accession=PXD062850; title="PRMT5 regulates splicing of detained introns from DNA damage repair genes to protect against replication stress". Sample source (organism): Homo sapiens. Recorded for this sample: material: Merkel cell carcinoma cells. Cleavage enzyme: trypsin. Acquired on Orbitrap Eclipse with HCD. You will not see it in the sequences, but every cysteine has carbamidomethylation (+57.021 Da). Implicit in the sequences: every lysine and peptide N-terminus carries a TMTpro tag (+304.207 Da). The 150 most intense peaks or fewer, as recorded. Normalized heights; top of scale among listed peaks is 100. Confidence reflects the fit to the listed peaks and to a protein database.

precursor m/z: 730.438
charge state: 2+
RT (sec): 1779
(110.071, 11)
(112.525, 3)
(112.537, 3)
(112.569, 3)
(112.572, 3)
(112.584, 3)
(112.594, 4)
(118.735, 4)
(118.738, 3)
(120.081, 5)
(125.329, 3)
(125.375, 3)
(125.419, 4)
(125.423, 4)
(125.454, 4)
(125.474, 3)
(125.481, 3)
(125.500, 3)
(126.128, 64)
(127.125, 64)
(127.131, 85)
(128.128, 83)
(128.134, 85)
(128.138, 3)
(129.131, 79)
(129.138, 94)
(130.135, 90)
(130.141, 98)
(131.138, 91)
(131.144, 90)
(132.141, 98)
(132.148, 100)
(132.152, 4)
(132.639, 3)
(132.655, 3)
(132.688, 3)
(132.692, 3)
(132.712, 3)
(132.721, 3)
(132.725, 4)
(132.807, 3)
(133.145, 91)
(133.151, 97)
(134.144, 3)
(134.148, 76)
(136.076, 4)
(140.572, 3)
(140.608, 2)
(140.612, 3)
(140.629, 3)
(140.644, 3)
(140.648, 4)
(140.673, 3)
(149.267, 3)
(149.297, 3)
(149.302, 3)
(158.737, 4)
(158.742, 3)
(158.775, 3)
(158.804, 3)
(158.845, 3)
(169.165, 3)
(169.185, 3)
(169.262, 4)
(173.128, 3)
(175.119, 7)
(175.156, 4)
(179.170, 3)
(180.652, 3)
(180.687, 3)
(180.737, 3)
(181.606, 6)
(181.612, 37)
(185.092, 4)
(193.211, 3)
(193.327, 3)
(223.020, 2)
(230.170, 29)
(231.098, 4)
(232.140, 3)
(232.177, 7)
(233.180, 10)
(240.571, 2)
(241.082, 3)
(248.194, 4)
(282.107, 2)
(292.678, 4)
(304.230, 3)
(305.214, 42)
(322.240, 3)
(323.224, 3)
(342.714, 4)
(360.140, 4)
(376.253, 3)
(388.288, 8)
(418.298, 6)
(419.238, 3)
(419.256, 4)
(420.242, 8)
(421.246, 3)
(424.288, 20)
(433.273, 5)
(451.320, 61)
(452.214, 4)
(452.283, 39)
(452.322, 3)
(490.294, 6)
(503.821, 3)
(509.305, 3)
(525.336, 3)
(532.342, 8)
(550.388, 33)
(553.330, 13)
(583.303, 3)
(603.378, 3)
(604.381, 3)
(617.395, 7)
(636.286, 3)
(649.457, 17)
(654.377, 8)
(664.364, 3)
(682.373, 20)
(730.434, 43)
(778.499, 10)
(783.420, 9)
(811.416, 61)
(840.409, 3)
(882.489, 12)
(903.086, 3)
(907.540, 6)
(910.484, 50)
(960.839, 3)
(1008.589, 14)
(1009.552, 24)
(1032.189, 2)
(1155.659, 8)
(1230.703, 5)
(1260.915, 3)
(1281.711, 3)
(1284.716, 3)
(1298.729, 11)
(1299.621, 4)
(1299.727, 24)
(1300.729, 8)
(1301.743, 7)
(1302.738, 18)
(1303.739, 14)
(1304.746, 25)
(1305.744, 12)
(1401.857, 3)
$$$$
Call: FTEEVVK
ID confidence: almost certain
Theoretical neutral mass: 1458.8579 Da | Explained intensity: 78% | Bonds covered: 6 of 6 | Taxon: Homo sapiens | Order not fixed by the main ion series: none
Annotation:
132.148  reporter ion
130.141  reporter ion
132.141  reporter ion
133.151  reporter ion
129.138  reporter ion
131.138  reporter ion
133.145  reporter ion
130.135  reporter ion
131.144  reporter ion
128.134  reporter ion
127.131  reporter ion
128.128  reporter ion
129.131  reporter ion
134.148  reporter ion
126.128  reporter ion
127.125  reporter ion
451.320  y1
811.416  b4
910.484  b5
730.434  p 2+
305.214  cleaved tag
452.283  b1
550.388  y2
1009.552  b6
682.373  b3
424.288  a1
649.457  y3
1008.589  y6
553.330  b2
882.489  a5
778.499  y4
783.420  a4
654.377  a3
907.540  y5
120.081  immonium F
132.152  reporter ion
231.098  int TE
360.140  int TEE
134.144  reporter ion
664.364  b3-H2O
452.322  y1 M+1
128.138  reporter ion
525.336  a2